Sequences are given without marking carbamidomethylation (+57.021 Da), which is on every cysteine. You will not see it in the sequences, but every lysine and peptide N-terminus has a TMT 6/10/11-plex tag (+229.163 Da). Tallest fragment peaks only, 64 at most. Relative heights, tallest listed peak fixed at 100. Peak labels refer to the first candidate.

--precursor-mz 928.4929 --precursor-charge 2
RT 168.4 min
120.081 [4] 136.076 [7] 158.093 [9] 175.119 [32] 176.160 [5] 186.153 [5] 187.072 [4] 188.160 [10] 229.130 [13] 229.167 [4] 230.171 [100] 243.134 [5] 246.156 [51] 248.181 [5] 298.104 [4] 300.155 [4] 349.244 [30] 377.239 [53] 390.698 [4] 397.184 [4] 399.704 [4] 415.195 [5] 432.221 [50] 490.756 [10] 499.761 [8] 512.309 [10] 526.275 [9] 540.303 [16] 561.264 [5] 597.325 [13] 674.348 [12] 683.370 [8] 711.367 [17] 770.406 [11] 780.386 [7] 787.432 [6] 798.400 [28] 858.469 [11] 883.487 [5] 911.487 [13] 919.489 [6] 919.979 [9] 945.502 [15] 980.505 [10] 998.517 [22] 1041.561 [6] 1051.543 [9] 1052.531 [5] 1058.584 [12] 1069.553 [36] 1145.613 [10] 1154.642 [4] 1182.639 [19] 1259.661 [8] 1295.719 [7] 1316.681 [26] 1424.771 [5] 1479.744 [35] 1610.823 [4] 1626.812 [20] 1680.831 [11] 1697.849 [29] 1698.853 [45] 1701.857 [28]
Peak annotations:
  230.171 intact tag
  377.239 b1
  246.156 y2
  432.221 y4
  1069.553 b8
  1479.744 y14
  175.119 y1
  349.244 a1
  798.400 b5
  1316.681 y13
  998.517 b7
  1182.639 b9
  711.367 b4
  540.303 b2
  945.502 y9
  597.325 b3
  911.487 b6
  229.130 y2-NH3
  1058.584 y10
  674.348 y6
  858.469 y8
  770.406 y7-NH3
  980.505 b7-H2O
  1145.613 y11
  512.309 a2
  919.979 p-NH3^2+
  1051.543 b8-H2O
  158.093 y1-NH3
  1259.661 y12
  683.370 a4
  1295.719 b10
  136.076 imm(Y)
  780.386 b5-H2O
  919.489 p-H2O^2+
  787.432 y7
  1041.561 y10-NH3
  883.487 a6
  561.264 y5
  1424.771 b11
  415.195 y4-NH3
  1052.531 b8-NH3
  243.134 internal-LE
  120.081 imm(F)
  1610.823 b13
  300.155 internal-LEG
  1154.642 a9
  187.072 internal-EG
Call: FYGNSLSAILEGEAR (confident, 99%)
Modified residues: only the fixed ones
Elemental formula: C80[13C]4H131N20[15N]O26
Calculated monoisotopic mass: 1854.9679 Da
Mass error: +1.8 ppm
Intensity explained: 79%
Bonds covered: 13 of 14
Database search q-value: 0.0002
Protein match: Oxysterol-binding protein-related protein 8 (OSBPL8, Q9BZF1)
Position in protein: 542-556
Protein's organism: Homo sapiens
Observed mass: 1854.971 Da
Order taken from the database: G12-E13

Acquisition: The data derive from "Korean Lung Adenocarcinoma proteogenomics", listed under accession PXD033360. Sample: Homo sapiens. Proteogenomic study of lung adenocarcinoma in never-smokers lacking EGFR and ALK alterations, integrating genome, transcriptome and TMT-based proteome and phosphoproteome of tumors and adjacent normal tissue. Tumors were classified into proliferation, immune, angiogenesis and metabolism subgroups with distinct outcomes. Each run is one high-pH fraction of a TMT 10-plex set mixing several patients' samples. Sample conditions: material: lung tissue; clinical group: never-smoker lung adenocarcinoma without EGFR or ALK alteration; extract: tryptic peptides, high-pH reversed-phase fraction, global proteome; fraction: 9. Enzyme used for proteolysis: trypsin. The instrument was Q Exactive, and the fragmentation method was HCD.